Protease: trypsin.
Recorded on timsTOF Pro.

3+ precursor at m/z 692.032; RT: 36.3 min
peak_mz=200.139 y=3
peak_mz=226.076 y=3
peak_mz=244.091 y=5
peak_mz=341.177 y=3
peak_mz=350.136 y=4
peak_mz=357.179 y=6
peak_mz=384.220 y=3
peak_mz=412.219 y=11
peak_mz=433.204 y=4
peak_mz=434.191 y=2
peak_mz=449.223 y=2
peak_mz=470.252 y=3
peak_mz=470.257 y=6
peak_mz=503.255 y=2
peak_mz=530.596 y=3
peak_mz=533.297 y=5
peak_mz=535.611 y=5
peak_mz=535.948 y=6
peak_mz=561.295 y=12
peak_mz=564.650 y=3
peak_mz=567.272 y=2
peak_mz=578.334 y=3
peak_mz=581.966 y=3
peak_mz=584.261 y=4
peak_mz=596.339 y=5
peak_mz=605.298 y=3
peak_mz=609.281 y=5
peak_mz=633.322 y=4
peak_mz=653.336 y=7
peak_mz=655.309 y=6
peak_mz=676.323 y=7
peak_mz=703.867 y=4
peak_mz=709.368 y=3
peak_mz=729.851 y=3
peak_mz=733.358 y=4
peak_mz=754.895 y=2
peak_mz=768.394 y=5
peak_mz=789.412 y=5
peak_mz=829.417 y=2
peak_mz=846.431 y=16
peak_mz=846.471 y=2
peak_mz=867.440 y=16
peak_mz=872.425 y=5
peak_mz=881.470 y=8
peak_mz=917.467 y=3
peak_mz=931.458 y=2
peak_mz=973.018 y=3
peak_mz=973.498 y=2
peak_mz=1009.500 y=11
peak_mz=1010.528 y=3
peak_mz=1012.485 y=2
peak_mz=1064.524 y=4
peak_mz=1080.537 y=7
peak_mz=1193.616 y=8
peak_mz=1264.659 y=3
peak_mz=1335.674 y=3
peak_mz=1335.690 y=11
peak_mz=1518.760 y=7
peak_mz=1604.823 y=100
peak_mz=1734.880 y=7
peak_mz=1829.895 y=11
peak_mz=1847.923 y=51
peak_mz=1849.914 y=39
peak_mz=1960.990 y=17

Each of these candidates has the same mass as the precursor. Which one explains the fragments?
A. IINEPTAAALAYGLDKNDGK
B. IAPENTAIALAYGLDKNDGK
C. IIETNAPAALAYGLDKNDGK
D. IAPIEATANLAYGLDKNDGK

Answer A: IINEPTAAALAYGLDKNDGK.

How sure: firm, 99%
Explained peaks: {"1604.823": "y16", "1847.923": "y18", "1960.990": "y19", "846.431": "y8", "867.440": "y17^2", "561.295": "y5", "1335.690": "y13", "1829.895": "y18-H2O", "412.219": "internal PTAAA", "1009.500": "y9", "1193.616": "y11", "881.470": "b9", "676.323": "y6", "1080.537": "y10", "357.179": "internal INE", "470.257": "b4", "789.412": "y7", "244.091": "internal NE", "433.204": "y4", "703.867": "y14^2", "1264.659": "y12", "829.417": "y8-NH3"}